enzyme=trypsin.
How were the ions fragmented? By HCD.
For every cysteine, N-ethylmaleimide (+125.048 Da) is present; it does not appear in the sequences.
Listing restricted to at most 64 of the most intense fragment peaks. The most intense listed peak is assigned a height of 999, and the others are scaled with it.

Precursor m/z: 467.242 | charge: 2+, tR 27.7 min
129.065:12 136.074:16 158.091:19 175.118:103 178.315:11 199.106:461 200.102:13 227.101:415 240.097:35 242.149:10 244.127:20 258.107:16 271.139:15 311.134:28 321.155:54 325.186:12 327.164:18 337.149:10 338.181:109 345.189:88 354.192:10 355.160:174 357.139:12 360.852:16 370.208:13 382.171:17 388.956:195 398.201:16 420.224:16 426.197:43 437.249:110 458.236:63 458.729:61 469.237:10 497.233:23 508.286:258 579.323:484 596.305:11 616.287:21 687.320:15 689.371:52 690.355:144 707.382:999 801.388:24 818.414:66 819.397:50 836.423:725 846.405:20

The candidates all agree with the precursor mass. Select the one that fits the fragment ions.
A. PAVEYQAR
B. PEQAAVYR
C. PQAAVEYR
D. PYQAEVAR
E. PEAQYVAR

B
Matched b and y ion counts: 2 for A, 13 for B, 4 for C, 2 for D and 7 for E.

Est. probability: 99%
Fragment assignments: 707.382 [y6], 836.423 [y7], 579.323 [y5], 199.106 [a2], 227.101 [b2], 508.286 [y4], 355.160 [b3], 690.355 [y6-NH3], 437.249 [y3], 338.181 [y2], 175.118 [y1], 818.414 [y7-H2O], 458.236 [parent-H2O^2+], 458.729 [parent-NH3^2+], 321.155 [y2-NH3], 819.397 [y7-NH3], 426.197 [b4], 240.097 [int(EQ-H2O)], 497.233 [b5], 158.091 [y1-NH3], 327.164 [a3], 420.224 [y3-NH3], 136.074 [imm. Y], 398.201 [a4], 258.107 [int(EQ)], 271.139 [int(QAA)], 370.208 [int(QAAV)], 200.102 [int(QA)], 596.305 [b6], 354.192 [y6^2+], 337.149 [b3-H2O], 469.237 [a5], 242.149 [int(AAV)]